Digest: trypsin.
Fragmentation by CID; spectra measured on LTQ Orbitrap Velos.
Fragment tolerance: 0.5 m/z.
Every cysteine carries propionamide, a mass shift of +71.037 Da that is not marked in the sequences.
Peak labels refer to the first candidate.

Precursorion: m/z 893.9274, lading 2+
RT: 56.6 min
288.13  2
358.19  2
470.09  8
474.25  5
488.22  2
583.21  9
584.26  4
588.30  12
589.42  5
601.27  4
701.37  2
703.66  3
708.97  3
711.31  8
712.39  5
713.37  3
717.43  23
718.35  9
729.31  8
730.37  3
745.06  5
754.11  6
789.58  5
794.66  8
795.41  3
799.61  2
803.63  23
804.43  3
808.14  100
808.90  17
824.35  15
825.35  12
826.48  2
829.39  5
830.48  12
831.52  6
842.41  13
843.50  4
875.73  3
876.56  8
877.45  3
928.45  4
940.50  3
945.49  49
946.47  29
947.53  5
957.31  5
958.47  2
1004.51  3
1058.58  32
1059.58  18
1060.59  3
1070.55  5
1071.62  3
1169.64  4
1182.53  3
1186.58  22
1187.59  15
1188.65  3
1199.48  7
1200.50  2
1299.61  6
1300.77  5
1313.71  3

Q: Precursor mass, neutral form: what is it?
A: The value is 1785.840 Da, the product of (m/z − 1.00728) and 2.

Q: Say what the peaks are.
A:
288.13: y2
470.09: b4-H2O
474.25: y4
488.22: b4
583.21: b5-H2O
588.30: y5
589.42: y5 13C
601.27: b5
701.37: a6
711.31: b6-H2O
717.43: y6
718.35: y6 13C
729.31: b6
730.37: b6 13C
824.35: b7-H2O
829.39: y14 2+
830.48: y7
831.52: y7 13C
842.41: b7
843.50: b7 13C
928.45: y8-NH3
945.49: y8
946.47: y8 13C
957.31: b8
958.47: b8 13C
1058.58: y9
1059.58: y9 13C
1070.55: b9
1071.62: b9 13C
1169.64: y10-NH3
1182.53: b10-NH3
1186.58: y10
1187.59: y10 13C
1199.48: b10
1200.50: b10 13C
1299.61: y11
1300.77: y11 13C
1313.71: b11

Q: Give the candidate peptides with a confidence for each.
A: ENDELQIDLENGELR (99%)

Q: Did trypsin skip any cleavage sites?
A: There are none.

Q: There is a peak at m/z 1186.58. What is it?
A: The identity of the m/z 1186.58 peak is y10: the last 10 residues (QIDLENGELR), charge 1+.

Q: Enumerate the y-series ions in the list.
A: y2, y4, y5, y6, y7, y8, y9, y10, y11 and y14.

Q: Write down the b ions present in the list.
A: b4, b5, b6, b7, b8, b9, b10 and b11.